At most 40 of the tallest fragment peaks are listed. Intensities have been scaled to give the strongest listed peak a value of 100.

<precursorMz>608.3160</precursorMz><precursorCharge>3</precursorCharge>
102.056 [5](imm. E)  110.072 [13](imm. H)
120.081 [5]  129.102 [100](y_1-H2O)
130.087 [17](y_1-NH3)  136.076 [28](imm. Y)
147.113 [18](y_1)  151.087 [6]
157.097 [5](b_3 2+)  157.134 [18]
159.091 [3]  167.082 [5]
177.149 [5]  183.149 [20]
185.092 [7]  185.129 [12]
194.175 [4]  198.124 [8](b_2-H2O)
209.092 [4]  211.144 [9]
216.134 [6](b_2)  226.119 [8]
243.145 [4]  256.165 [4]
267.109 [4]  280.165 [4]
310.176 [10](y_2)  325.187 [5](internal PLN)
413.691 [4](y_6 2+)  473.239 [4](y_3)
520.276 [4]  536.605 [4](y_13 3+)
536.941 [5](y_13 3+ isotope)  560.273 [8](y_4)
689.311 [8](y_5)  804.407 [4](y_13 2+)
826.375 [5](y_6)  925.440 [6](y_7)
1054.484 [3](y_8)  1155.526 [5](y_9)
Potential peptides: {"KSPLNKTEVHESYYK": "99%"}
PTMs: none
Elemental formula: C82H127N21O26
Error: +0.0 ppm
Backbone bonds with an ion: 11 of 14
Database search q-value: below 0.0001
Observed mass: 1821.926 Da

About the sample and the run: The sample under study is from Mus musculus. Sample conditions: fraction: SAX fraction pH 3. The digestion used trypsin. Method used for fragmentation: HCD.